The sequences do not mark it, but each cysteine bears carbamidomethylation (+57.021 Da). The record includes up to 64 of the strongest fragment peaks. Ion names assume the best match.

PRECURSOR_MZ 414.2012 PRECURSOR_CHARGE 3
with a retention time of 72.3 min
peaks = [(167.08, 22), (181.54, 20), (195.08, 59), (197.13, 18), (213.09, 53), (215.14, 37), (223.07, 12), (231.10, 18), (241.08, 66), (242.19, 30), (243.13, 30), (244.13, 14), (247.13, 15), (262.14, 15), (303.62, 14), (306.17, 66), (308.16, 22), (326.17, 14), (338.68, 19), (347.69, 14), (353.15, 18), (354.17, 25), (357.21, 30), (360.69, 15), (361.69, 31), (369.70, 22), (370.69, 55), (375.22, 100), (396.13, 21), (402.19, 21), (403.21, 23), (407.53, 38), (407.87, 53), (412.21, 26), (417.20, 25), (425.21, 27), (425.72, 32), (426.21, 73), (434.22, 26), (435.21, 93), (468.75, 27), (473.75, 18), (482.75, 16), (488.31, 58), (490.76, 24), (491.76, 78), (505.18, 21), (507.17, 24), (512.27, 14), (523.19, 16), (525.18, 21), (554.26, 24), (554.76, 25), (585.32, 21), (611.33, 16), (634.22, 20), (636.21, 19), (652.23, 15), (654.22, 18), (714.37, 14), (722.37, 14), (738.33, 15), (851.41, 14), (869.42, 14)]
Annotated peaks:
231.10 → a2
241.08 → b2-H2O
247.13 → y2
354.17 → b3-H2O
357.21 → y3-H2O
361.69 → y6-H2O^2+
370.69 → y6^2+
375.22 → y3
396.13 → int LEE[Cation:Al]
426.21 → y7-H2O^2+
435.21 → y7^2+
482.75 → y8-H2O^2+
488.31 → y4
491.76 → y8^2+
525.18 → int ELEE[Cation:Al]
636.21 → b5-H2O
654.22 → b5
722.37 → y6-H2O
851.41 → y7-H2O
869.42 → y7
Candidate: EELEEVIKDI, carrying an aluminium ion in place of three protons (+23.958 Da) at an undetermined site, probability 0.90
Species: Homo sapiens

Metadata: Source species: Homo sapiens. The sample: treatment: in situ SDA crosslinking with UV; fraction: SEC fraction 10. The digesting enzyme was trypsin. Instrument used: Orbitrap Eclipse.